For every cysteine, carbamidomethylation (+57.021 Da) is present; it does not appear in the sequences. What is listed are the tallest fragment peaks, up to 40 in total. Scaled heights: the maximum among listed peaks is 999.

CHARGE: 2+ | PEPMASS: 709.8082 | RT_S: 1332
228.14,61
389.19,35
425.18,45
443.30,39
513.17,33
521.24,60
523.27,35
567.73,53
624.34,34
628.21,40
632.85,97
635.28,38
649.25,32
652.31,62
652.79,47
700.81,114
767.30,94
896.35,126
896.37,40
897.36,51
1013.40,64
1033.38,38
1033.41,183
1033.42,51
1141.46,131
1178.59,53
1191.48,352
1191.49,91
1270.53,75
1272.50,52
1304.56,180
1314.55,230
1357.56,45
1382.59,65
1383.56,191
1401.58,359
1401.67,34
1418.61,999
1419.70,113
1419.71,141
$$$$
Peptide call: NLGTHEMDDQMK
Probability: 99%
Alternative assignments: n/a
Formula: C56H91N17O22S2; Precursor error: +3.7 ppm; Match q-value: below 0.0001; Protein: S9 family peptidase (D1632_05005, A0A3M7LE73); Residues whose order the peaks leave open: M7-D8
Annotation: 521.24 (y4), 767.30 (y6), 896.35 (y7), 1033.41 (y8), 567.73 (y9^2+), 1191.48 (y10), 1304.56 (y11), 652.79 (y11^2+), 228.14 (b2), 652.31 (b6), 1013.40 (b9), 1141.46 (b10), 1272.50 (b11), 389.19 (y3-NH3), 635.28 (b6-NH3), 700.81 (prec-H2O^2+), 1418.61 (prec), 425.18 (int(GTHE))

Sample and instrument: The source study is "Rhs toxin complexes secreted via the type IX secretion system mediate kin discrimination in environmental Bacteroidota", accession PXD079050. organism=Chryseobacterium nematophagum. Sample details: material: culture supernatant (secreted proteins); time: overnight culture; extract: TCA precipitation. Proteins were proteolysed with trypsin. The experiment used timsTOF HT as its mass spectrometer.